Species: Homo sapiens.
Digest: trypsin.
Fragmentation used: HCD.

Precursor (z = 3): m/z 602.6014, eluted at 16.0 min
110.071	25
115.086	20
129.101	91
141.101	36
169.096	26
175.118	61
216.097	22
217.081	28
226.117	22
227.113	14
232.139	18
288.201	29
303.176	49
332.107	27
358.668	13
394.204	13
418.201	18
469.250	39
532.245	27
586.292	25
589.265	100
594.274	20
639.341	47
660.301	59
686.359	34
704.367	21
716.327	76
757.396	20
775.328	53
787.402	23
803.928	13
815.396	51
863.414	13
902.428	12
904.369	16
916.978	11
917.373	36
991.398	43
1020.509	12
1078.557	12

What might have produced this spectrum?
SDSRAQAVSEDAGGNEGR (0.99)

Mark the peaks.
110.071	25 unknown
115.086	20 unknown
129.101	91 unknown
141.101	36 unknown
169.096	26 unknown
175.118	61 y1
216.097	22 unknown
217.081	28 internal SE
226.117	22 unknown
227.113	14 unknown
232.139	18 y2
288.201	29 unknown
303.176	49 unknown
332.107	27 internal SED
358.668	13 b7²⁺
394.204	13 unknown
418.201	18 unknown
469.250	39 unknown
532.245	27 y5
586.292	25 unknown
589.265	100 y6
594.274	20 unknown
639.341	47 unknown
660.301	59 y7
686.359	34 unknown
704.367	21 unknown
716.327	76 b7
757.396	20 unknown
775.328	53 y8
787.402	23 a8
803.928	13 unknown
815.396	51 b8
863.414	13 unknown
902.428	12 b9
904.369	16 y9
916.978	11 unknown
917.373	36 unknown
991.398	43 y10
1020.509	12 unknown
1078.557	12 unknown

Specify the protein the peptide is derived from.
Eukaryotic translation initiation factor 3 subunit B (EIF3B, P55884), residues 117 to 134.

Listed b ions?
b7, b8 and b9.

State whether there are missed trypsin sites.
It contains 1, located after R4.